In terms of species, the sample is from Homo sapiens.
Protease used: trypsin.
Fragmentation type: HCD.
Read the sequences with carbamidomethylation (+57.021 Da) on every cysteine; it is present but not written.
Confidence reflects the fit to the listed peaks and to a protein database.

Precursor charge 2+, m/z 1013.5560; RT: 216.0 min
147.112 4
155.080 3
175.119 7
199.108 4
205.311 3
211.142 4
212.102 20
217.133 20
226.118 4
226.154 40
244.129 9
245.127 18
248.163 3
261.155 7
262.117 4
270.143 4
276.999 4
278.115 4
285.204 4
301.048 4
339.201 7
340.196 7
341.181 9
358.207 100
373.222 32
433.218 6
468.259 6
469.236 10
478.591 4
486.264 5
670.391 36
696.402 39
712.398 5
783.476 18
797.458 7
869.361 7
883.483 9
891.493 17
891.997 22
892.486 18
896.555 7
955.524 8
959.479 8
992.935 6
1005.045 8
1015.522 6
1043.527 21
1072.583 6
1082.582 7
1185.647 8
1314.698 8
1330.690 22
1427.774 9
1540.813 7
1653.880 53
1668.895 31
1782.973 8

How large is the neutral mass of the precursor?
2025.097 Da. Working: subtract the proton mass 1.00728 from the m/z, then multiply by 2.

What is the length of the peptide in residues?
The peptide has 17 residues.

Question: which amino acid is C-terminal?
That is lysine (K).

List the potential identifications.
FPKPELEIQFTPLQPNK - 99%

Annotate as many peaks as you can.
147.112: y1
199.108: internal TP
211.142: internal PL
212.102: internal PN
217.133: a2
226.118: internal QP
226.154: internal PK
244.129: y2-NH3
245.127: b2
261.155: y2
339.201: internal PLQ
340.196: y3-H2O
341.181: y3-NH3
358.207: y3
373.222: b3
469.236: y4-NH3
486.264: y4
696.402: y6
712.398: b6
883.483: b15++
891.493: y15++
891.997: y15++ isotope
1005.045: precursor-NH3++
1072.583: y9
1082.582: b9
1185.647: y10
1314.698: y11
1330.690: b11
1653.880: y14
1668.895: b14

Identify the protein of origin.
Kinesin-like protein KIF20B (KIF20B, Q96Q89), residues 1618 to 1634.

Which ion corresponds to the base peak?
m/z 358.207 is assigned as y3, that is, the last 3 residues (PNK), charge 1+.

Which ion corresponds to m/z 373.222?
The signal at m/z 373.222 is annotated b3: the first 3 residues (FPK), charge 1+.

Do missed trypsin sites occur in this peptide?
Missed sites: 0.